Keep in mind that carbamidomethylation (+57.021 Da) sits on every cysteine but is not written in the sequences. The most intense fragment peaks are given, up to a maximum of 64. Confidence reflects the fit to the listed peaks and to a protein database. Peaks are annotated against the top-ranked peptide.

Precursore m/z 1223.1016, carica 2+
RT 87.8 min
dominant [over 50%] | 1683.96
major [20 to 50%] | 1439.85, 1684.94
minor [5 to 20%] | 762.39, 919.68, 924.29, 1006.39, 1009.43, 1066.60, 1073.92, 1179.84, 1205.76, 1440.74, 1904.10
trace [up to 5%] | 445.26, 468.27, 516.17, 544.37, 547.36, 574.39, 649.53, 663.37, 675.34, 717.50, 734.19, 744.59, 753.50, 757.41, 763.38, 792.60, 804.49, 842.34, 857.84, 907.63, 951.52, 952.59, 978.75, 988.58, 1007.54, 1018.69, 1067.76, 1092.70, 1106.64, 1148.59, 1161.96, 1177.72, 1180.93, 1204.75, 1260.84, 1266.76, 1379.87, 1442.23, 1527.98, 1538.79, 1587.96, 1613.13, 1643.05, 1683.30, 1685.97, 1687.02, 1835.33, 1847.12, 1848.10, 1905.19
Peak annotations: {"574.39": "y5", "744.59": "b7-H2O", "762.39": "b7", "763.38": "b7 M+1", "919.68": "y8", "924.29": "y15++", "952.59": "y16++", "978.75": "a9", "988.58": "b9-H2O", "1009.43": "y17++", "1066.60": "y9", "1067.76": "y9 M+1", "1073.92": "y18++", "1179.84": "y10", "1180.93": "y10 M+1", "1266.76": "b11", "1379.87": "b12", "1439.85": "y12", "1440.74": "y12 M+1", "1683.96": "y14", "1684.94": "y14 M+1", "1847.12": "y15", "1848.10": "y15 M+1", "1904.10": "y16", "1905.19": "y16 M+1"}
Best match: VAEELGYPFPYLFDETQEVAK
How sure: near certain, 99%
PTMs: none
Precursor mass error: +4.0 ppm
Intensity explained: 76%
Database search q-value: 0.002
Source protein: Peroxiredoxin (HNR31_002113, A0A7V9Z7E9)
Neutral mass: 2444.189 Da
Residues whose order the peaks leave open: V1-E3, P8-F9, P10-Y11, D14-T16, Q17-K21

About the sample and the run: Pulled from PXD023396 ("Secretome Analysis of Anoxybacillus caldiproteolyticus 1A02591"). The biological material was derived from Thermaerobacillus caldiproteolyticus. Sample conditions: strain: 1A02591; material: culture supernatant (secretome); medium: casein medium (0.3% casein, 0.2% yeast extract, artificial seawater, pH 7.5); time: 12 h growth at 55°C; extract: TCA/acetone precipitated proteins, trypsin digest; genome: JAEILW000000000. The peptides come from proteins digested with trypsin. The instrument was LTQ Orbitrap Elite, and the fragmentation method was CID. Fragments were measured at unit resolution, so match them within 0.5 m/z.